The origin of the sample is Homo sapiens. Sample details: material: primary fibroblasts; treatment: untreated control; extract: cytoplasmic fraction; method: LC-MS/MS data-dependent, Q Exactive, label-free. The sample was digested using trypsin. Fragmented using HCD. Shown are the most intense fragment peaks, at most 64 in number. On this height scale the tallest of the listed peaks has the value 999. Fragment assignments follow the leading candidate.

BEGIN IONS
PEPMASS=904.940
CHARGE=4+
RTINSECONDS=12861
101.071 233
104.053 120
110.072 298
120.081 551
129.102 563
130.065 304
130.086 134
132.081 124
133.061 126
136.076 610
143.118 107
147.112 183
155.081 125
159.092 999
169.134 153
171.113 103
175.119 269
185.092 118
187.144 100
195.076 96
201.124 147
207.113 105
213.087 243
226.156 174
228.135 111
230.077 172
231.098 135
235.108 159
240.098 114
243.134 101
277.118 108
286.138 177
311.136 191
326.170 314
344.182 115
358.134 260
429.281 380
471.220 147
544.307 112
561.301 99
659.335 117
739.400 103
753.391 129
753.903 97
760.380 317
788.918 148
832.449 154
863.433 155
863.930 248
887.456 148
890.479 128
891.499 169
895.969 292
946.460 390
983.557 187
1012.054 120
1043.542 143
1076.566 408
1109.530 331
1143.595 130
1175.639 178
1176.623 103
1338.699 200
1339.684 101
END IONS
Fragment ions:
| m/z | ion |
|---|---|
| 147.112 | y1 +K |
| 429.281 | y4 +GPK |
| 544.307 | y5 +D |
| 659.335 | y6 +D |
| 760.380 | y7 +T |
| 946.460 | y8 +W |
| 1109.530 | y9 +Y |
| 231.098 | b2 +ET |
| 344.182 | b3 +I |
| 561.301 | b10^2 |
| 753.391 | b14^2 |
| 788.918 | b15^2 +A |
| 895.969 | b17^2 +VD |
| 129.102 | y1-H2O |
| 130.086 | y1-NH3 |
| 213.087 | b2-H2O |
| 326.170 | b3-H2O |
| 739.400 | b7-H2O |
| 887.456 | b17-NH3^2 |
| 143.118 | internal GI-CO |
| 155.081 | internal GP |
| 171.113 | internal GI |
| 226.156 | internal PK |
| 228.135 | internal NL |
| 230.077 | internal DN |
| 286.138 | internal DGI |
| 104.053 | immonium M |
| 110.072 | immonium H |
| 136.076 | immonium Y |
| 159.092 | immonium W |
Possible sequences:
#1 ETILKDGIHNVEGVAVDWMGDNLYWTDDGPKK via the M+1 peak | 60%
#2 ETILKDGIHNVEGVAVDWMGDN[+0.9840]LYWTDDGPKK | 30%
Deamidation and a 13C precursor both add about 1 Da.
From protein: Prolow-density lipoprotein receptor-related protein 1 (LRP1, Q07954)